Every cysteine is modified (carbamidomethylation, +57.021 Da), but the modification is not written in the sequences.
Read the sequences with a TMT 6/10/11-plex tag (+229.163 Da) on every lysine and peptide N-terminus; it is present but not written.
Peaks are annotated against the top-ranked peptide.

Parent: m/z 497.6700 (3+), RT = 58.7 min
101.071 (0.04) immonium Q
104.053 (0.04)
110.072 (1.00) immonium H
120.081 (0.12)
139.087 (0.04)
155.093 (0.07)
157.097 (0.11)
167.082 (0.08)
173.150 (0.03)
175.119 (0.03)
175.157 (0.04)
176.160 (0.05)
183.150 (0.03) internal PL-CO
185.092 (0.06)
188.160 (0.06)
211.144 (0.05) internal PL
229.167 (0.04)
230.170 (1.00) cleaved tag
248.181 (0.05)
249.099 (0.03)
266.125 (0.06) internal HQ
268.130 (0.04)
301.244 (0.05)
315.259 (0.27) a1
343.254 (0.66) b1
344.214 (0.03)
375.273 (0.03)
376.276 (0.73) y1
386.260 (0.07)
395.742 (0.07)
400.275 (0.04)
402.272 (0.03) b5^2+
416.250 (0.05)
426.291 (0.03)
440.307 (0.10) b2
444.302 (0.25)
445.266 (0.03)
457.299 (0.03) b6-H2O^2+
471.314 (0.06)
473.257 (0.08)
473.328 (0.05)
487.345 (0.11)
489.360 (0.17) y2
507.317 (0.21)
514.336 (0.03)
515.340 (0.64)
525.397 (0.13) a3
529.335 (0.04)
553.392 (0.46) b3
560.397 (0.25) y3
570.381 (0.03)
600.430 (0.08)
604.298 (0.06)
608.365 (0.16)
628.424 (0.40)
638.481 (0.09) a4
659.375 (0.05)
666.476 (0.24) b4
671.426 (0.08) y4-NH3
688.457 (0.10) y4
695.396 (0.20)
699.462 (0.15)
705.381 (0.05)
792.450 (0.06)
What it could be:
1) IPLIHQALK - 0.99
Chemical formula: C65[13C]8H125N15[15N]2O15
Bonds covered: 8 of 8
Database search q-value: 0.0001
Species: Mus musculus
Neutral mass: 1489.988 Da

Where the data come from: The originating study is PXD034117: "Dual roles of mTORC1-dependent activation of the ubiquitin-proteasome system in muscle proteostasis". The sample material stems from Mus musculus. The protein sample was treated with trypsin for digestion. Measurements were performed with Q Exactive HF as the instrument.